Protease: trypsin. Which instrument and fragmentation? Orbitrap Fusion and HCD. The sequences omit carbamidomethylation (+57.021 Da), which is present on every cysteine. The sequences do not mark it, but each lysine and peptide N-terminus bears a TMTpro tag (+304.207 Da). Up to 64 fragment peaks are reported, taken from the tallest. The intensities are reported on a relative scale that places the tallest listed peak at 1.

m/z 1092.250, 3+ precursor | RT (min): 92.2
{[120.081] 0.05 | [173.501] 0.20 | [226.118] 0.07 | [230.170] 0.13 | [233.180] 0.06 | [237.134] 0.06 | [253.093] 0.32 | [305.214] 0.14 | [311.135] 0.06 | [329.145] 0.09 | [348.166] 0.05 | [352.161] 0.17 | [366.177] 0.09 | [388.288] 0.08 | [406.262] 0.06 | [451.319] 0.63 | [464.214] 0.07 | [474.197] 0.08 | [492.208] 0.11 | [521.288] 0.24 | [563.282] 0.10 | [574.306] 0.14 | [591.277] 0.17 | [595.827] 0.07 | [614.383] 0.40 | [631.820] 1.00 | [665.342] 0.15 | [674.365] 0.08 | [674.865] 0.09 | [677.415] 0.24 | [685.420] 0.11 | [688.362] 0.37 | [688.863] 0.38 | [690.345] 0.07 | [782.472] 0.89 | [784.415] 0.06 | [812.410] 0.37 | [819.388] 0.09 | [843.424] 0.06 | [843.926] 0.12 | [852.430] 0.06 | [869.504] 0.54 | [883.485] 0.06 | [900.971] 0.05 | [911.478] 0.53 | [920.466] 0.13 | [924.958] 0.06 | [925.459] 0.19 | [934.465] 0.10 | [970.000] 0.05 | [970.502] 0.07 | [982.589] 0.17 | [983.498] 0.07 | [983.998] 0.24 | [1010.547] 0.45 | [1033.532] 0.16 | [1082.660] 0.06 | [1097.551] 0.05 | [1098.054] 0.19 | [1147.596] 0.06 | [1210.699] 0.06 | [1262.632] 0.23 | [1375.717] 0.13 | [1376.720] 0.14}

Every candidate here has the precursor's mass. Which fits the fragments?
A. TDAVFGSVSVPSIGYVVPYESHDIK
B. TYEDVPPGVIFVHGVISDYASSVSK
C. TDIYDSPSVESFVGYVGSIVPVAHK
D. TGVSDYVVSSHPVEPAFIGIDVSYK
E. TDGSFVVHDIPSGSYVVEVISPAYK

Answer: E (TDGSFVVHDIPSGSYVVEVISPAYK). Matched b and y ions: 3 for A, 3 for B, 3 for C, 3 for D and 22 for E.

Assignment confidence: very strong
Peak identities: y1 (451.319) | y2 (614.383) | y3 (685.420) | y4 (782.472) | y5 (869.504) | y6 (982.589) | y8 (1210.699) | b1 (406.262) | b2 (521.288) | b4 (665.342) | b5 (812.410) | b6 (911.478) | b7 (1010.547) | b8 (1147.596) | b8^2+ (574.306) | b9 (1262.632) | b9^2+ (631.820) | b10 (1375.717) | b10^2+ (688.362) | b14^2+ (852.430) | b16^2+ (983.498) | b18^2+ (1097.551) | b14-H2O^2+ (843.424) | b15-H2O^2+ (924.958) | a5 (784.415) | a6 (883.485) | internal-VH (237.134) | internal-HD (253.093) | internal-PSGS (329.145) | internal-VHD (352.161) | internal-HDI (366.177) | internal-PSGSY (492.208) | internal-PSGSYV (591.277) | immonium F (120.081) | intact tag (305.214) | b10^2+ M+1 (688.863) | b14-H2O^2+ M+1 (843.926) | b10 M+1 (1376.720)